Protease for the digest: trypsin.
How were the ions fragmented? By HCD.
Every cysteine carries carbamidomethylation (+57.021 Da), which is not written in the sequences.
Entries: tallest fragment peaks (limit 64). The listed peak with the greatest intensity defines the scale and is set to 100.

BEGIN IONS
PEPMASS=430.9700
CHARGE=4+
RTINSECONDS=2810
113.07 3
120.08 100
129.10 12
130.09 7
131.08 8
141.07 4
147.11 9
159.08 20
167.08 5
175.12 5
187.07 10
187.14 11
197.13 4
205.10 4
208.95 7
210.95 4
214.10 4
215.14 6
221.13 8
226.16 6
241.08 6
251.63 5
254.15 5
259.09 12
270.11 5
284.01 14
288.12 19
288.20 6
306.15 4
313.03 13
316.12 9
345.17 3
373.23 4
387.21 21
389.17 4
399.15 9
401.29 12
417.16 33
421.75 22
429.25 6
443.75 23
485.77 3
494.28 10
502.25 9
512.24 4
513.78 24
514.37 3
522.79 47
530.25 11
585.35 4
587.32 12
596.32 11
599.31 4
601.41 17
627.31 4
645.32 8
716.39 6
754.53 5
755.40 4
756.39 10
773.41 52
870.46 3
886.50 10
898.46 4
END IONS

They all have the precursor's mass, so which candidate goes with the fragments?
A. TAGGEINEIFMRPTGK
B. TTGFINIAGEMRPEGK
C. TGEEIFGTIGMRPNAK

C, TGEEIFGTIGMRPNAK. b and y ions with a match: 1 for A, 1 for B and 15 for C.

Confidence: very likely
Peak annotations: 120.08 = imm(F), 773.41 = y7, 522.79 = y10++, 417.16 = b4, 513.78 = y10-H2O++, 443.75 = y8++, 387.21 = y7++, 159.08 = b2, 288.12 = b3, 259.09 = int EE, 129.10 = y1-H2O, 587.32 = y11-H2O++, 530.25 = b5, 596.32 = y11++, 187.14 = int TI-CO, 886.50 = y8, 187.07 = int GE, 756.39 = y7-NH3, 494.28 = y9++, 147.11 = y1, 502.25 = a5, 316.12 = int GEE, 399.15 = b4-H2O, 131.08 = a2, 130.09 = y1-NH3, 215.14 = int TI, 716.39 = y6, 429.25 = y4, 241.08 = int EE-H2O, 270.11 = b3-H2O, 197.13 = int TI-H2O, 141.07 = b2-H2O, 389.17 = a4, 306.15 = int FGT, 512.24 = b5-H2O, 205.10 = int FG, 585.35 = y5, 345.17 = int GMR